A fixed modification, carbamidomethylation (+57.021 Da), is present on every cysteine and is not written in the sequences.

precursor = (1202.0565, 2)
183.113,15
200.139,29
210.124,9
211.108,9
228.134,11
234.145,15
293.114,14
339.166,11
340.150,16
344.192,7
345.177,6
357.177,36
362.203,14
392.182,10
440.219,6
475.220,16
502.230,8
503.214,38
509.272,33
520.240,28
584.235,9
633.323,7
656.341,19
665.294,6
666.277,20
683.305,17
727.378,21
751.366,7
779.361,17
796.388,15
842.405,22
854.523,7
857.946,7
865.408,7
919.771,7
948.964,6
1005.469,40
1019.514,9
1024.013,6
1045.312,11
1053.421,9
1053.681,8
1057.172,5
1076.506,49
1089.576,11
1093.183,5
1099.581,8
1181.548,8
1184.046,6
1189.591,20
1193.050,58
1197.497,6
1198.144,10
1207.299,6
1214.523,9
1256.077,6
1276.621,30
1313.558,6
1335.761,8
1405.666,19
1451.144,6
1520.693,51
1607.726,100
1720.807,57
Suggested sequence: QVEYYLSDESLAYDAFFQSK
How sure: high, 99%
Competing matches: nothing close
Error: +1.3 ppm; Bond coverage: 17 of 19; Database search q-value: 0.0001; From protein: HTH La-type RNA-binding domain-containing protein (TGME49_268950, S8G965); Organism: Toxoplasma gondii; Observed mass: 2402.098 Da; Residues whose order the peaks leave open: Q1-V2, S19-K20
Ion assignments: y2+ = 234.145, y3+ = 362.203, y4+ = 509.272, y5+ = 656.341, y6+ = 727.378, y7+ = 842.405, y8+ = 1005.469, y9+ = 1076.506, y10+ = 1189.591, y11+ = 1276.621, y12+ = 1405.666, y13+ = 1520.693, y14+ = 1607.726, y15+ = 1720.807, b2+ = 228.134, b3+ = 357.177, b4+ = 520.240, b5+ = 683.305, b6+ = 796.388, b10+ = 1214.523, y3-H2O+ = 344.192, y3-NH3+ = 345.177, b2-H2O+ = 210.124, b2-NH3+ = 211.108, b3-H2O+ = 339.166, b3-NH3+ = 340.150, b4-H2O+ = 502.230, b4-NH3+ = 503.214, b5-H2O+ = 665.294, b5-NH3+ = 666.277, b6-NH3+ = 779.361, b7-H2O+ = 865.408, b10-NH3+ = 1197.497, a2+ = 200.139, precursor-H2O++ = 1193.050, int(EY) = 293.114, int(VEY) = 392.182, int(YYL) = 440.219

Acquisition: Taxon: Toxoplasma gondii ME49. Sample conditions: extract: streptavidin enrichment of biotinylated proteins, in-gel tryptic digest. Digest: trypsin.